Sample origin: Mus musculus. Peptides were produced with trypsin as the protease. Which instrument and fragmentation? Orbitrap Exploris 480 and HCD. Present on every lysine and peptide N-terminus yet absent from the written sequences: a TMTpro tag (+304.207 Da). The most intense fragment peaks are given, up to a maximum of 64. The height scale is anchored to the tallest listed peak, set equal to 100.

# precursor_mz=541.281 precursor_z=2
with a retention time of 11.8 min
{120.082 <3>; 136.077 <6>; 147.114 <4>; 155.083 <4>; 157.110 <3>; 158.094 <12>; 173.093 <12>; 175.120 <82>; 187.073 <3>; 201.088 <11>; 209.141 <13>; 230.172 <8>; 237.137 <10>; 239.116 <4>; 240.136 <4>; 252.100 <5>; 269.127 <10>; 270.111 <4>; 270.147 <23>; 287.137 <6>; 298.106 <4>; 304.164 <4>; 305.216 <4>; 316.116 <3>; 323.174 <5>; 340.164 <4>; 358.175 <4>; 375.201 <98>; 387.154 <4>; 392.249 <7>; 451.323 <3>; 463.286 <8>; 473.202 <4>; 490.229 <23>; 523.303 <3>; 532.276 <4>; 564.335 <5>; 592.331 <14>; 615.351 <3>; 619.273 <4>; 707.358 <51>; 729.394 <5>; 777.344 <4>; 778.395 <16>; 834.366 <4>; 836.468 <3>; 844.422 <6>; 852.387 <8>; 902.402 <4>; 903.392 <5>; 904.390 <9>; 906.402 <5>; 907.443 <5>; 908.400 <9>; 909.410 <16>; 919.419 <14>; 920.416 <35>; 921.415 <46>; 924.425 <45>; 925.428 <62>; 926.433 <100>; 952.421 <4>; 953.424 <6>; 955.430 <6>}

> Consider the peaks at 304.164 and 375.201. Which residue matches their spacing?
The observed gap, 71.037, agrees with the residue mass of alanine (A), 71.037.

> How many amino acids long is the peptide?
Peptide length = 7 residues.

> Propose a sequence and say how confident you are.
SAEDAER (99%)

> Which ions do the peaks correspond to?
{"157.11": "y1-H2O", "158.09": "y1-NH3", "175.12": "y1", "287.14": "y2-NH3", "298.11": "AED-H2O internal", "304.16": "y2", "305.22": "intact tag", "316.12": "AED internal", "358.18": "y3-NH3", "375.20": "y3", "387.15": "AEDA internal", "392.25": "b1", "463.29": "b2", "473.20": "y4-NH3", "490.23": "y4", "532.28": "p-H2O++", "564.34": "a3", "592.33": "b3", "619.27": "y5", "707.36": "b4", "778.40": "b5", "907.44": "b6"}

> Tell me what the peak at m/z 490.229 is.
Ion y4 is the peak at m/z 490.229: the last 4 residues (DAER), charge 1+.

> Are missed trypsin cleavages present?
Zero.